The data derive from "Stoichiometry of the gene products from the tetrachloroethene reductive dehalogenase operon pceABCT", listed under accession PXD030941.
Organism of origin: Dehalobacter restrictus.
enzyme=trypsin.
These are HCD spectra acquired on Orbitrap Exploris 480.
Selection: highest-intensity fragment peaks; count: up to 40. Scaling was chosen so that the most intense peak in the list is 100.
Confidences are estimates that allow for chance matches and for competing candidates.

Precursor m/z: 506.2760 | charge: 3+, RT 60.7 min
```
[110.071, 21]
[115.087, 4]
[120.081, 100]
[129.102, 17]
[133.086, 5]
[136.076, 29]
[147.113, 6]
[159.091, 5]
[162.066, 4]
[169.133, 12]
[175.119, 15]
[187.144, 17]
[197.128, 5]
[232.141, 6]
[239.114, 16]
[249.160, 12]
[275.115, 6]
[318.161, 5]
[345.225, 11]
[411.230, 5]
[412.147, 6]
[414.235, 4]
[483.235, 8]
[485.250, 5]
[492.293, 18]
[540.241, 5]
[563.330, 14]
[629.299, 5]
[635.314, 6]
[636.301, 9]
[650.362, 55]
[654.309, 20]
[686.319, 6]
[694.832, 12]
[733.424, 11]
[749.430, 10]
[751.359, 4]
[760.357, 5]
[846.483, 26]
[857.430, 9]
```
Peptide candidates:
1) QEGDKLPVSAFLGR, 99%
Mods: none; Calculated monoisotopic mass: 1515.8045 Da; Precursor error: +1.1 ppm; Bond coverage: 8 of 13; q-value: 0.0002; Organism: Dehalobacter restrictus; Precursor neutral mass: 1515.806 Da; Cleavage: one end was not made by the enzyme; Order not fixed by the main ion series: Q1-L6
Explained peaks: imm F at 120.081, y6 at 650.362, y8 at 846.483, b6-NH3 at 654.309, y4 at 492.293, y1 at 175.119, y5 at 563.330, int. PV-CO at 169.133, y3 at 345.225, y7 at 749.430, y2 at 232.141, b4-H2O at 412.147, int. PV at 197.128, b5-H2O at 540.241, b7-NH3 at 751.359, int. GDKL at 414.235